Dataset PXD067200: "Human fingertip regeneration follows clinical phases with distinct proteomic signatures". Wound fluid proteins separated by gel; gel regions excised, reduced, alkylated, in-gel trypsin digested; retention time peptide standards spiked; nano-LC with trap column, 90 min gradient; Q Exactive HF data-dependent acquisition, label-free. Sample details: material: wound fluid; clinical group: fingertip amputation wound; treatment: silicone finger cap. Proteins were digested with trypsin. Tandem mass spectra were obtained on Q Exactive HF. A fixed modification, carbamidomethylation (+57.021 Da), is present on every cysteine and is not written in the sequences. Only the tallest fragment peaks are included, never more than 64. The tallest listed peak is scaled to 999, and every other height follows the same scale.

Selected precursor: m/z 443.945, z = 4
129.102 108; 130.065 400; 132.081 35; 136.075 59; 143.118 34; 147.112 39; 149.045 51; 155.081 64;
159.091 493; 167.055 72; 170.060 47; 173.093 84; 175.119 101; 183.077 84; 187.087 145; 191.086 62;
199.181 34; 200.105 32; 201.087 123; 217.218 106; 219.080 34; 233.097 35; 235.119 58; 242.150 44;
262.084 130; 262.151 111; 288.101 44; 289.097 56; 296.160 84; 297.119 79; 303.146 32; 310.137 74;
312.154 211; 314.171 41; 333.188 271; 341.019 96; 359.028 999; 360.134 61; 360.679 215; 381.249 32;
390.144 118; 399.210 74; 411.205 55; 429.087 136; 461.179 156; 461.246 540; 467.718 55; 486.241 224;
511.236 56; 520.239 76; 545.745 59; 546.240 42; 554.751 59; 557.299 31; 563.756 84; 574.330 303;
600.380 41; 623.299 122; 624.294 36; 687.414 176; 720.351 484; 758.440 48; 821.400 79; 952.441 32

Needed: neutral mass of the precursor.
Subtract 1.00728 from the m/z and multiply the result by 4: 1771.751 Da.

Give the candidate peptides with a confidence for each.
TCQAWSSMTPHSHSR, probability 99%

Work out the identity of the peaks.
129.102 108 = ?; 130.065 400 = ?; 132.081 35 = ?; 136.075 59 = ?; 143.118 34 = ?; 147.112 39 = ?; 149.045 51 = ?; 155.081 64 = ?;
159.091 493 = Imm-W; 167.055 72 = ?; 170.060 47 = ?; 173.093 84 = ?; 175.119 101 = y1; 183.077 84 = ?; 187.087 145 = ?; 191.086 62 = ?;
199.181 34 = ?; 200.105 32 = ?; 201.087 123 = ?; 217.218 106 = ?; 219.080 34 = ?; 233.097 35 = ?; 235.119 58 = ?; 242.150 44 = ?;
262.084 130 = b2; 262.151 111 = y2; 288.101 44 = ?; 289.097 56 = ?; 296.160 84 = ?; 297.119 79 = ?; 303.146 32 = y5-H2O 2+; 310.137 74 = ?;
312.154 211 = y5 2+; 314.171 41 = ?; 333.188 271 = ?; 341.019 96 = ?; 359.028 999 = ?; 360.134 61 = internal CQA; 360.679 215 = y6 2+; 381.249 32 = ?;
390.144 118 = b3; 399.210 74 = y3; 411.205 55 = y7 2+; 429.087 136 = ?; 461.179 156 = b4; 461.246 540 = ?; 467.718 55 = y8-H2O 2+; 486.241 224 = y4;
511.236 56 = y9-H2O 2+; 520.239 76 = y9 2+; 545.745 59 = ?; 546.240 42 = internal PHSHS; 554.751 59 = y10-H2O 2+; 557.299 31 = ?; 563.756 84 = y10 2+; 574.330 303 = ?;
600.380 41 = ?; 623.299 122 = y5; 624.294 36 = ?; 687.414 176 = ?; 720.351 484 = y6; 758.440 48 = ?; 821.400 79 = y7; 952.441 32 = y8